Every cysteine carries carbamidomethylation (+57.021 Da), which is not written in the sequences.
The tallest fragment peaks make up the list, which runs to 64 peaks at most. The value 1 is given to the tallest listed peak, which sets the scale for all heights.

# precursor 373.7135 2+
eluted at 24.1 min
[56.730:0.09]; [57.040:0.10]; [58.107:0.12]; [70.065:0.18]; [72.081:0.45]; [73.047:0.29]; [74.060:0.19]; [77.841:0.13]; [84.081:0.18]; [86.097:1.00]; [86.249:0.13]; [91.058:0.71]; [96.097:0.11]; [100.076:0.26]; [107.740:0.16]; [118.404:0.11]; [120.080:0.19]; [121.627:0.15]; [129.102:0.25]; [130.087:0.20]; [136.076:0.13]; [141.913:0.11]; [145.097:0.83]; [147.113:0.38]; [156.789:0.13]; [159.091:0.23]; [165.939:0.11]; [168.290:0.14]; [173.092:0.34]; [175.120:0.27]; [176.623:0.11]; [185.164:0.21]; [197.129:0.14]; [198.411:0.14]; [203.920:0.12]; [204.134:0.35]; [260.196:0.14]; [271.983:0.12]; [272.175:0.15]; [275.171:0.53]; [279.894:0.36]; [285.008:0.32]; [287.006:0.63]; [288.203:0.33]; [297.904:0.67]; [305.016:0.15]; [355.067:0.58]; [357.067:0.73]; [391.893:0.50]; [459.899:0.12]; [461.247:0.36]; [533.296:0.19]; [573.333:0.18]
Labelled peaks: T immonium = 74.060 | K-NH3 immonium = 84.081 | L/I immonium = 86.097 | y1-H2O = 129.102 | y1-NH3 = 130.087 | a2 = 145.097 | y1 = 147.113 | W immonium = 159.091 | b2 = 173.092 | y2 = 204.134 | y3 = 275.171 | y4 = 461.247
Candidates, best first:
  ATIWAGK, 95%
Modified residues: none
Formula: C35H55N9O9
Explained intensity: 33%
Bond coverage: 5 of 6
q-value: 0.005
From protein: Alcohol dehydrogenase-like N-terminal domain-containing protein (ASPBRDRAFT_45633, A0A1L9UCB3)
Species: Aspergillus brasiliensis
Stretches of unproven order: A1-T2

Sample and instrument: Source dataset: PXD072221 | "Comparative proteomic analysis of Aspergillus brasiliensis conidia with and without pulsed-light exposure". Sample species: Aspergillus brasiliensis CBS 101740. The sample: strain: CBS 101740; material: conidia; treatment: pulsed light; dose: 1.24 J/cm2. The peptides come from proteins digested with trypsin. Acquisition was done on Q Exactive HF.